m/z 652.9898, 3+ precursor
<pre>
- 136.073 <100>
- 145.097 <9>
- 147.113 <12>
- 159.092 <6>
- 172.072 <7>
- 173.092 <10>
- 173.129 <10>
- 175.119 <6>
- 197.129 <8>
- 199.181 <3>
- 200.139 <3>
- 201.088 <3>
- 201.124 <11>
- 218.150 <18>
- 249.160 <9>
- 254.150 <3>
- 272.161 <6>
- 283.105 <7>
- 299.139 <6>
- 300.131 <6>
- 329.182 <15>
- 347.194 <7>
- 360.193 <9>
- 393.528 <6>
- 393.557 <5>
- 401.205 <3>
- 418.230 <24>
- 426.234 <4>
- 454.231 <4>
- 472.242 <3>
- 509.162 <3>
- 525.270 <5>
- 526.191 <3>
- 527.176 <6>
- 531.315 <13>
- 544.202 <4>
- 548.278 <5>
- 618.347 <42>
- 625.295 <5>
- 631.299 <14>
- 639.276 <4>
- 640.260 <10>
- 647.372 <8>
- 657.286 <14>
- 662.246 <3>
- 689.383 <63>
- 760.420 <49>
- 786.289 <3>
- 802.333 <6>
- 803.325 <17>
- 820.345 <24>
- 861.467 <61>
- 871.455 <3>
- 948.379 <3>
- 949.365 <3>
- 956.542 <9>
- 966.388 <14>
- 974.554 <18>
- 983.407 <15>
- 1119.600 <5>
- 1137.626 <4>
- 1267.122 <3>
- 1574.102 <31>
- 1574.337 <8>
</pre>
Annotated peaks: 145.097 [internal-TA-28], 147.113 [y1], 172.072 [b2], 173.092 [internal-TA], 200.139 [y2-18], 201.088 [internal-AE], 201.124 [y2-17], 218.150 [y2], 254.150 [internal-ASI-18], 272.161 [internal-ASI], 283.105 [b3-17], 300.131 [b3], 329.182 [y3-18], 347.194 [y3], 401.205 [y4-17], 418.230 [y4], 526.191 [b5-18], 527.176 [b5-17], 531.315 [y5], 544.202 [b5], 618.347 [y6], 639.276 [b6-18], 640.260 [b6-17], 657.286 [b6], 689.383 [y7], 760.420 [y8], 802.333 [b7-18], 803.325 [b7-17], 820.345 [b7], 861.467 [y9], 956.542 [y10-18], 966.388 [b8-17], 974.554 [y10], 983.407 [b8], 1119.600 [y11-18], 1137.626 [y11]
Candidate sequences: {"NGQEDIYYLTAASIAEAK": 0.99}
Elemental formula: C86H133N21O31
Calculated mass: 1955.9476 Da
Precursor error: -0.0 ppm
Cleavages seen: 15 of 17
Measured neutral mass: 1955.948 Da
Stretches of unproven order: N1-G2, E4-D5

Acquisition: The sample derives from Schistosoma mansoni. Recorded for this sample: material: esophageal fragment; time: adult, 45 days after mouse infection. Proteins were cut into peptides with trypsin.